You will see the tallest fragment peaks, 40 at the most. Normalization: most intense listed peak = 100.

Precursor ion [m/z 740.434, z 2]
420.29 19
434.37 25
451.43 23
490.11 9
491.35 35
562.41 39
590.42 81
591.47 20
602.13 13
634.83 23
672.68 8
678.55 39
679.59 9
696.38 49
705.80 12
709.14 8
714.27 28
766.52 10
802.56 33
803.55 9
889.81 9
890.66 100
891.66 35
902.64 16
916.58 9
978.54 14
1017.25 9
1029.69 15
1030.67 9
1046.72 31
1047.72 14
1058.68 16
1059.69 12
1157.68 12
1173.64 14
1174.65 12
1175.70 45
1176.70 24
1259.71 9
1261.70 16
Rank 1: [iTRAQ8plex]-EGVPDNIK[iTRAQ8plex] (high)
Modified residues: an iTRAQ 8-plex tag on the N-terminus and an iTRAQ 8-plex tag on K8 | Formula: C51[13C]14H110N16[15N]2O20 | Share of listed intensity explained: 58% | Bond coverage: 6 of 7 | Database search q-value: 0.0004 | Precursor neutral mass: 1478.853 Da | Order taken from the database: P4-D5
Annotated peaks: {"434.37": "b1", "451.43": "y1", "491.35": "b2", "562.41": "a3", "590.42": "b3", "591.47": "b3 iso1", "678.55": "y3", "679.59": "y3 iso1", "802.56": "b5", "803.55": "b5 iso1", "890.66": "y5", "891.66": "y5 iso1", "916.58": "b6", "1029.69": "b7", "1030.67": "b7 iso1", "1046.72": "y7", "1047.72": "y7 iso1"}

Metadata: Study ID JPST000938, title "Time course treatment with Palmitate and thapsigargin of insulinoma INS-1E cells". The material is from Rattus rattus. Conditions of this sample: material: INS-1E insulinoma cells; strain: INS-1E. Digestion was done with trypsin. Recorded with CID fragmentation (instrument: LTQ Orbitrap Velos). The fragment scans are low resolution (about ±0.5 m/z).